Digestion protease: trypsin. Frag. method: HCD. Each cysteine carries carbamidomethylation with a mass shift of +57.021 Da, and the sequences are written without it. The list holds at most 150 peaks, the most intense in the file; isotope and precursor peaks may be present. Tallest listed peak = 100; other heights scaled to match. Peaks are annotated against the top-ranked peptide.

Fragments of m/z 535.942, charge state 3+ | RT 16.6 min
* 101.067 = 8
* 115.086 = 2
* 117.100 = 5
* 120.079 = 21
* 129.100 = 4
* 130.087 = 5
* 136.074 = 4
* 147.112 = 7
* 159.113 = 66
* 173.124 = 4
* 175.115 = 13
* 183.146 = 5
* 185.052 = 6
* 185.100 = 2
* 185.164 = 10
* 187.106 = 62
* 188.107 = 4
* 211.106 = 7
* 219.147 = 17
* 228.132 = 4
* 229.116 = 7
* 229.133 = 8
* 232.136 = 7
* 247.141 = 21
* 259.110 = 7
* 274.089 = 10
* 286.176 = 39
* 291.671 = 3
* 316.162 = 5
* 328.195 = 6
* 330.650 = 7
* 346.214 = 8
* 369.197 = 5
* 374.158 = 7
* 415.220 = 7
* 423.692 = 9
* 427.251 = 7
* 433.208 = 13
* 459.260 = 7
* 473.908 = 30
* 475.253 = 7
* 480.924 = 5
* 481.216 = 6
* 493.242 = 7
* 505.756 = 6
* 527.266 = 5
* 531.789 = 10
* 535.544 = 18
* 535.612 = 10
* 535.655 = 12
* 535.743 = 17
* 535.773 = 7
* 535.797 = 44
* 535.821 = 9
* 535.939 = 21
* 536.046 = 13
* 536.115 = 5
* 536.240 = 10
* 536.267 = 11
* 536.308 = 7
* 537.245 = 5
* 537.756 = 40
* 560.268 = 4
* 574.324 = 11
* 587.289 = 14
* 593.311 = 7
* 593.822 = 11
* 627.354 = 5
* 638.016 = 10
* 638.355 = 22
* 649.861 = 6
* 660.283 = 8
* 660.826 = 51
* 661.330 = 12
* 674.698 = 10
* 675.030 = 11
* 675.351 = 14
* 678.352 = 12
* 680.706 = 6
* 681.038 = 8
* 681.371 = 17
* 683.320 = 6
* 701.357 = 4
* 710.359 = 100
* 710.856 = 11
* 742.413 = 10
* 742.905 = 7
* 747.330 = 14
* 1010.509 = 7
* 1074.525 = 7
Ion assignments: 175.115 -> y1, 232.136 -> y2, 369.197 -> y3, 185.100 -> y3 2+, 660.283 -> y6, 330.650 -> y6 2+, 747.330 -> y7, 374.158 -> y7 2+, 423.692 -> y8 2+, 481.216 -> y9 2+, 537.756 -> y10 2+, 587.289 -> y11 2+, 660.826 -> y12 2+, 710.359 -> y13 2+, 473.908 -> y13 3+, 187.106 -> b2, 286.176 -> b3, 683.320 -> y7-CH4SO, 505.756 -> y10-CH4SO 2+, 678.352 -> y13-CH4SO 2+, 701.357 -> y13-H2O 2+, 742.413 -> b7-H2O, 159.113 -> a2, 535.939 -> prec 3+, 219.147 -> int. VF-CO, 229.116 -> int. ID, 247.141 -> int. VF, 346.214 -> int. VVF, 415.220 -> int. IDVS, 427.251 -> int. VIDV, 475.253 -> int. FVID, 120.079 -> imm. F, 661.330 -> y12 2+ isotope, 710.856 -> y13 2+ isotope
Likeliest peptide: SVVFVIDVSGSM[Oxidation]HGR (very high)
Formula: C69H112N20O22S; Explained intensity: 57%; Cleavages seen: 11 of 14